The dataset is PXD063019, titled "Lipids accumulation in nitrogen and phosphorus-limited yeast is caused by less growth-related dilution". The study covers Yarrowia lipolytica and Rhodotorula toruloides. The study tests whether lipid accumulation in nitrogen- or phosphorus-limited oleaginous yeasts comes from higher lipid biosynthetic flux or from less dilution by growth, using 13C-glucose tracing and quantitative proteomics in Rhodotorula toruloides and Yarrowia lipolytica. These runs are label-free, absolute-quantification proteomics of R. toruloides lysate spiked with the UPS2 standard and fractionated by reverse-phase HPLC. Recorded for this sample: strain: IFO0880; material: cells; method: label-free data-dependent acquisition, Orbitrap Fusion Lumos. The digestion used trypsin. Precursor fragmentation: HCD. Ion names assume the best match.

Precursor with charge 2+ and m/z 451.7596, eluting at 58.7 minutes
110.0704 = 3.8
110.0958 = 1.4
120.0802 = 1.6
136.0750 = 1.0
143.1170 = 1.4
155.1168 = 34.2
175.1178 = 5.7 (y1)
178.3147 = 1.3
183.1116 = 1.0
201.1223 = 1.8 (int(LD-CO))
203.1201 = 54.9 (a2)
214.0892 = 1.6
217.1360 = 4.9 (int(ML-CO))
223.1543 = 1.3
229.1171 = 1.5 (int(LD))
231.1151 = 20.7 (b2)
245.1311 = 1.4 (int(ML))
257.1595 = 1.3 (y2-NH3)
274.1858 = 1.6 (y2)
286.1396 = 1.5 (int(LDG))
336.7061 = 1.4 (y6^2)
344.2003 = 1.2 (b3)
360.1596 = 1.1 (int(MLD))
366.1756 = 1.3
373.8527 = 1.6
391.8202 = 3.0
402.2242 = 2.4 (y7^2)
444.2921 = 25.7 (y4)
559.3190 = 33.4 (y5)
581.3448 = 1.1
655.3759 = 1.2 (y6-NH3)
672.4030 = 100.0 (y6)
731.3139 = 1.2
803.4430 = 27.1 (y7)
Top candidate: VMLDGLVR
Chance of being right: 0.99
Monoisotopic mass: 901.5055 Da; Mass error: -1.0 ppm; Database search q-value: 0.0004; Residues the ladder does not order: G5-L6